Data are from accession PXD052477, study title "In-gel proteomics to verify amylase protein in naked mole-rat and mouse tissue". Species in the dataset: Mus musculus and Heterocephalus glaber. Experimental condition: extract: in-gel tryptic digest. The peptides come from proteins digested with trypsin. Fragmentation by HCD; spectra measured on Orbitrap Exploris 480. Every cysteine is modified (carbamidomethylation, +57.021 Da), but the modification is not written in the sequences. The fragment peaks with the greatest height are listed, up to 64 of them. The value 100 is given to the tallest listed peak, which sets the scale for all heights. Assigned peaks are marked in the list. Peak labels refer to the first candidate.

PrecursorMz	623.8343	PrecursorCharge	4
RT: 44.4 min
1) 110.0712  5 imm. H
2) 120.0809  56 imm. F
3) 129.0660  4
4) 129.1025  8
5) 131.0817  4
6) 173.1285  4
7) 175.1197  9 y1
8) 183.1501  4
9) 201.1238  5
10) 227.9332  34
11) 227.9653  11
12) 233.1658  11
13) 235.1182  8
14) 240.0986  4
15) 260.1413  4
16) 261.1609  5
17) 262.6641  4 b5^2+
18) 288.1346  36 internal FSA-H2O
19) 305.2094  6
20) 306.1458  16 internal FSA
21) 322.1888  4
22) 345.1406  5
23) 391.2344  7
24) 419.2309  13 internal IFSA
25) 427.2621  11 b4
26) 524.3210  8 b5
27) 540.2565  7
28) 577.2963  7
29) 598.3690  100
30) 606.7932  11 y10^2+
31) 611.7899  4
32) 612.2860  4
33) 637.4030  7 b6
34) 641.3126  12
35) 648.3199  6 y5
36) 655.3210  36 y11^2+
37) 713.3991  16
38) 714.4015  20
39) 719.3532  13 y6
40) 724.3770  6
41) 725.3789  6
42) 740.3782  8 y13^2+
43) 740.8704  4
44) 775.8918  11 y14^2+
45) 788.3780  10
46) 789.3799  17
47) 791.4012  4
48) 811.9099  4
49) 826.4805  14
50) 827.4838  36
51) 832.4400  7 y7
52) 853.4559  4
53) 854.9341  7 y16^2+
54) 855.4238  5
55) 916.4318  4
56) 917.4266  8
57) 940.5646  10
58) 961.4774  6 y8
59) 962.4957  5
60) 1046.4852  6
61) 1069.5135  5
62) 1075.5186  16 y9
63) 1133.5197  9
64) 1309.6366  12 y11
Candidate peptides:
1) GQKIPIFSAAGLPHNEIAAQ(deam)ICR (95%)
Formula: C110H178N32O32S; Theoretical neutral mass: 2491.3006 Da; Error: +3.0 ppm; Intensity explained: 39%; Backbone bonds with an ion: 14 of 22; Precursor neutral mass: 2491.308 Da